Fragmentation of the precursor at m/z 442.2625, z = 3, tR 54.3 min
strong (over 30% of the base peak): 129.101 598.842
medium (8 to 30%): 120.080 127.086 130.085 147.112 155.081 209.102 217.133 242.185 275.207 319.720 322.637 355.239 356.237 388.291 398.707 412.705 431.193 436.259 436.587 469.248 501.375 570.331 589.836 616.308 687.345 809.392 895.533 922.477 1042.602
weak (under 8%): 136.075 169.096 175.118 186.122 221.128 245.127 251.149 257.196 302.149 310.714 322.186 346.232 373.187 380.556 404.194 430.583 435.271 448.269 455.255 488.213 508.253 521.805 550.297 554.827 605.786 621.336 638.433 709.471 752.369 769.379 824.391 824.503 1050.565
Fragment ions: 129.101 [y1-H2O], 598.842 [y11++], 355.239 [y6++], 616.308 [b6], 412.705 [b8++], 147.112 [y1], 501.375 [y4], 436.587 [parent-NH3+++], 570.331 [y10++], 130.085 [y1-NH3], 895.533 [y8], 687.345 [b7], 155.081 [int. GP], 469.248 [b9++], 127.086 [int. GP-CO], 388.291 [y3], 275.207 [y2], 589.836 [b11++], 319.720 [y5++], 1042.602 [y9], 436.259 [parent-H2O+++], 209.102 [int. AH], 120.080 [immonium F], 242.185 [int. LK], 217.133 [int. PF-CO], 431.193 [int. PFAD], 322.186 [int. AHL], 709.471 [y6], 824.503 [y7], 302.149 [int. GPF], 638.433 [y5], 521.805 [y9++], 186.122 [b2], 1050.565 [b10], 380.556 [y10+++], 169.096 [b2-NH3], 245.127 [int. PF], 448.269 [y8++], 404.194 [b8-NH3++], 435.271 [int. AHLL], 257.196 [y2-H2O], 373.187 [int. GPFA], 251.149 [int. HL]
Hits:
#1 KGPFADAHLLKK | confident
Modified residues: none; Elemental formula: C62H101N17O15; Monoisotopic mass: 1323.7663 Da; Matched intensity: 82%; Residues the ladder does not order: none

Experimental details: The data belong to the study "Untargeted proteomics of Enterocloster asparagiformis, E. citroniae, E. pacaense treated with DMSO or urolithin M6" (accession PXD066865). Conditions of this sample: material: cell lysate; treatment: vehicle (DMSO); time: 4 h. Digestion: trypsin. What were the spectra measured on? Orbitrap Fusion.